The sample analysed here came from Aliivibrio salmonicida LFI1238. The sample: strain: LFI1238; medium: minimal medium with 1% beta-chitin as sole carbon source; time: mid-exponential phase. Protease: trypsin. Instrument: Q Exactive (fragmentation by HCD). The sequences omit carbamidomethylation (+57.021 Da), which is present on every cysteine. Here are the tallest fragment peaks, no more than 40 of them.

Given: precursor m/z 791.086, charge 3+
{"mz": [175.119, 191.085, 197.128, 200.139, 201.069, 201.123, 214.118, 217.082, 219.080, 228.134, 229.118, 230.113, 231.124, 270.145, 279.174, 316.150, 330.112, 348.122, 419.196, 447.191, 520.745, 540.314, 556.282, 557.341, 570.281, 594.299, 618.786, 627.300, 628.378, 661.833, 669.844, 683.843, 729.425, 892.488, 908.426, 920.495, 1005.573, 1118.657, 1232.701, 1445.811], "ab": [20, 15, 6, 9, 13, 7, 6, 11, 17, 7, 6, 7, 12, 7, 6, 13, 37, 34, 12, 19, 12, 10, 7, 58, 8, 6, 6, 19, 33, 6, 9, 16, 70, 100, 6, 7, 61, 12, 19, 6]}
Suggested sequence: MSEVVDKHNVNILYTAPTAIR
How sure: 0.99
Modifications: none
Theoretical neutral mass: 2370.2366 Da
Bond coverage: 13 of 20
Source protein: Acetyl-coenzyme A synthetase (acs, B6EN99)
Peaks accounted for: 175.119 (y(1)), 557.341 (y(5)), 279.174 (y(5)²⁺), 628.378 (y(6)), 729.425 (y(7)), 892.488 (y(8)), 1005.573 (y(9)), 1118.657 (y(10)), 1232.701 (y(11)), 1445.811 (y(13)), 219.080 (b(2)), 348.122 (b(3)), 447.191 (b(4)), 520.745 (b(9)²⁺), 570.281 (b(10)²⁺), 627.300 (b(11)²⁺), 683.843 (b(12)²⁺), 540.314 (y(5)-NH3), 201.069 (b(2)-H2O), 330.112 (b(3)-H2O), 908.426 (b(8)-H2O), 618.786 (b(11)-NH3²⁺), 191.085 (a(2)), 419.196 (a(4)), 200.139 (NI-CO internal), 201.123 (EV-CO internal), 214.118 (NV internal), 217.082 (SE internal), 228.134 (NI internal), 229.118 (EV internal), 270.145 (TAP internal), 316.150 (SEV internal)